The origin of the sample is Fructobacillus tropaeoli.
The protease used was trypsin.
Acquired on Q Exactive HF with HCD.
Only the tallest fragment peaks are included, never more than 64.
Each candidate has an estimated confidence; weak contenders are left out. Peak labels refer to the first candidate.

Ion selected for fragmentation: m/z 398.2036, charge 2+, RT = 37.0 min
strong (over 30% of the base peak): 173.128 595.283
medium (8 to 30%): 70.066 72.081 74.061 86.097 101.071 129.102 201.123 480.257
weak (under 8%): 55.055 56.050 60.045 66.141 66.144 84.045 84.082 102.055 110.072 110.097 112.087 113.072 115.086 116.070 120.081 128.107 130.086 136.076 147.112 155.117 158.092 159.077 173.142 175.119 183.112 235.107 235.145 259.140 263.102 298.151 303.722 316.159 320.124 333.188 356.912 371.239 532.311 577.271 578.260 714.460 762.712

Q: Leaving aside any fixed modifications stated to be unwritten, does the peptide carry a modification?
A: Negative.

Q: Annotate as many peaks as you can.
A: 175.119 [y1]; 333.188 [y3]; 480.257 [y4]; 595.283 [y5]; 201.123 [b2]; 158.092 [y1-NH3]; 259.140 [y2-NH3]; 316.159 [y3-NH3]; 577.271 [y5-H2O]; 578.260 [y5-NH3]; 183.112 [b2-H2O]; 74.061 [a1]; 173.128 [a2]; 159.077 [int GT]; 235.107 [int DF-CO]; 263.102 [int DF]; 320.124 [int DFG]; 72.081 [immonium V]; 112.087 [immonium R-NH3]; 120.081 [immonium F]

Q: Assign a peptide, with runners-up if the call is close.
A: TVDFGTR
Probability: 99%

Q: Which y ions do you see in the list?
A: y1, y3, y4 and y5.

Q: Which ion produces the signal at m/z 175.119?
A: At m/z 175.119 the ion is y1, which denotes the last residue (R), charge 1+.